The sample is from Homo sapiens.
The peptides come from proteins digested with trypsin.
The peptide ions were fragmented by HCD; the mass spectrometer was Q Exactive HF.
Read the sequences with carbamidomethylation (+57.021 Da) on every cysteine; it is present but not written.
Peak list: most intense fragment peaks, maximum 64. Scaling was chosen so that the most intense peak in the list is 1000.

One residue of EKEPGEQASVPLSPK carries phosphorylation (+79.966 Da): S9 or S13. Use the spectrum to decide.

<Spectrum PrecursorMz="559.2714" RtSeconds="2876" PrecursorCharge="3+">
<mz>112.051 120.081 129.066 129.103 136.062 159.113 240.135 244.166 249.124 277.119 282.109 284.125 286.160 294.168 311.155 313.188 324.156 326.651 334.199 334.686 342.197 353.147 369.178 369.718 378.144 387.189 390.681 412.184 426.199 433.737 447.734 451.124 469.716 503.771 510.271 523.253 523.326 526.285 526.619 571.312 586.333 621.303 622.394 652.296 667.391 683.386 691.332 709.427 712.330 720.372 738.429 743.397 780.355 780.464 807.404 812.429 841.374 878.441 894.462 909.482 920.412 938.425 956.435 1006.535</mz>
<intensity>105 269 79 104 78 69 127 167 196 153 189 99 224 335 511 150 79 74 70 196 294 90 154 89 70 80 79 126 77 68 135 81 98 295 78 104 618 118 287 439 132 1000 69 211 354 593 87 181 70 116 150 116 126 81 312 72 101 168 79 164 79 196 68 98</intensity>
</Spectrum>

The modification is placed on S13, which gives EKEPGEQASVPLS[Phospho]PK. y(5)++ at 311.155, y(5) at 621.303 and y(6) at 720.372 can be explained by S13 but not by S9.

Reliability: near certain, 99%
Interpreted peaks: y(1)-H2O at 129.103, b(2)-H2O at 240.135, y(2) at 244.166, internal-EPG at 284.125, y(5)++ at 311.155, y(3)-H3PO4 at 313.188, b(6)-H2O++ at 326.651, b(3)-H2O at 369.178, internal-PLS[Phospho] at 378.144, b(3) at 387.189, b(7)-H2O++ at 390.681, internal-PGEQ at 412.184, b(8)-H2O++ at 426.199, b(9)-H2O++ at 469.716, b(5)-H2O at 523.253, y(5)-H3PO4 at 523.326, y(5) at 621.303, y(6)-H3PO4 at 622.394, b(6)-H2O at 652.296, y(7)-H3PO4 at 709.427, y(6) at 720.372, b(7)-H2O at 780.355, y(8)-H3PO4 at 780.464, y(7) at 807.404, y(8) at 878.441, b(9)-H2O at 938.425, b(9) at 956.435